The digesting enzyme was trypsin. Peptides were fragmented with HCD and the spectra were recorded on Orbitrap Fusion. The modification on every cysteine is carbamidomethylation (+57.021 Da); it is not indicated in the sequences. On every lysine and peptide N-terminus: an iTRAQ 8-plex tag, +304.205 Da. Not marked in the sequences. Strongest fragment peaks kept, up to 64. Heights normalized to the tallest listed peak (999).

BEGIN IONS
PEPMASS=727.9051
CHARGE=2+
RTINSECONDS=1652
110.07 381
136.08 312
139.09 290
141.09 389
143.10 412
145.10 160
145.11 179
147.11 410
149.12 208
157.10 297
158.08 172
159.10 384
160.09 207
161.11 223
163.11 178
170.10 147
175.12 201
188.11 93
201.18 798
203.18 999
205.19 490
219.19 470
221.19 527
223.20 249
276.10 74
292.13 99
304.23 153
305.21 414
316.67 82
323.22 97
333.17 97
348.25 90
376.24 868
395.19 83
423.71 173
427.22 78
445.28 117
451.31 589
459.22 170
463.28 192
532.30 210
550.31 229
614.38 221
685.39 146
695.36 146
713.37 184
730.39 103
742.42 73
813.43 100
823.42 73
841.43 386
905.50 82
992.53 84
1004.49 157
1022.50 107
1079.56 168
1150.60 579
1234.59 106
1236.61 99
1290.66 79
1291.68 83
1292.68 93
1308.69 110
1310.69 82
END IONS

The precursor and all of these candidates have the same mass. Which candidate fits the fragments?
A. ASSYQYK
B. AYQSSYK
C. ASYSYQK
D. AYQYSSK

A - ASSYQYK.

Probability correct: 99%
Identified fragments: 136.08 immonium Y; 305.21 whole tag; 348.25 a1; 376.24 b1; 451.31 y1; 463.28 b2; 532.30 b3-H2O; 550.31 b3; 614.38 y2; 695.36 b4-H2O; 713.37 b4; 742.42 y3; 813.43 a5; 823.42 b5-H2O; 841.43 b5; 905.50 y4; 992.53 y5; 1004.49 b6; 1079.56 y6